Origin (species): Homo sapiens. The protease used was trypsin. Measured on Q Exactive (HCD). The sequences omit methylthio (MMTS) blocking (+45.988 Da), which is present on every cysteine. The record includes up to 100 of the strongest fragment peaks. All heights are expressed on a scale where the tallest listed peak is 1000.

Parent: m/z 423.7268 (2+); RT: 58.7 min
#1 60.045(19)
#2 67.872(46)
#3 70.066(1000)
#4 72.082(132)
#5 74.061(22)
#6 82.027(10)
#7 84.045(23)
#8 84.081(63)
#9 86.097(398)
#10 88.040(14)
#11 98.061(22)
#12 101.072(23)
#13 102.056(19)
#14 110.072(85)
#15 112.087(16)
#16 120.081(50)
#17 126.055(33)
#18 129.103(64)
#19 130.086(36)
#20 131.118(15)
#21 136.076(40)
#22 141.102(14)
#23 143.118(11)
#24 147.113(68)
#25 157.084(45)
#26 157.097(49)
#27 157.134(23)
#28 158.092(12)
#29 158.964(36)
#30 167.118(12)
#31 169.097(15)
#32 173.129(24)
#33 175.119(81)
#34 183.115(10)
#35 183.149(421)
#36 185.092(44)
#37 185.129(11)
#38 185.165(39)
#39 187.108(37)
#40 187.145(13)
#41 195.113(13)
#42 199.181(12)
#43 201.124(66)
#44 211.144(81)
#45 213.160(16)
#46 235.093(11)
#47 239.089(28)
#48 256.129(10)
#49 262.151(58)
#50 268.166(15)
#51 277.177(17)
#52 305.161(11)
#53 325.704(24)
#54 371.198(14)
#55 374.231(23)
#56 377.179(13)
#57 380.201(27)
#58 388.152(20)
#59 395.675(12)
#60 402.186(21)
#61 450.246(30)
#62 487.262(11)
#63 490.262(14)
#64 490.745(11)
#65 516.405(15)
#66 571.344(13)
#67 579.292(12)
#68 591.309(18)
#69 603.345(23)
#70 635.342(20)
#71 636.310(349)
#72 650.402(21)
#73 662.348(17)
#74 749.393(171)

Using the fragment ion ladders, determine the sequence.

Neutral precursor mass: 845.439 Da, from m/z 423.7268 at charge 2+.

The y-ion series, read from the C-terminus, with a start of 19.018 (water plus a proton):
y1 175.119: +156.101 = R
y3 450.246: +275.127 = possibly F + Q, or K + M(+15.99) (order not shown)
y4 579.292: +129.046 = E
y5 636.310: +57.018 = G
y6 749.393: +113.083 = L/I
Whole peptide (MH+) minus the last y ion: 97.05 = P

The b-ion series, read from the N-terminus, with a start of 1.007 (one proton):
b2 211.144: +210.137 = possibly L/I + P (order not shown)
b3 268.166: +57.022 = G

Putting the steps together: PLGE[gap 275.127]R. This is not a full sequence. Leu and Ile weigh the same, so both are written L.

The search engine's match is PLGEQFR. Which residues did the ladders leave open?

- QF: calculated 275.127, observed 275.127
Whole peptide: calculated 845.440 Da, measured 845.439.

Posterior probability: 95%
Annotation: immonium P = 70.066, immonium E-H2O = 84.045, immonium L/I = 86.097, immonium Q = 101.072, immonium E = 102.056, immonium R-NH3 = 112.087, immonium F = 120.081, y1-NH3 = 158.092, y1 = 175.119, a2 = 183.149, b2 = 211.144, b3 = 268.166, y2-NH3 = 305.161, y3 = 450.246, y4 = 579.292, y5 = 636.310, y6 = 749.393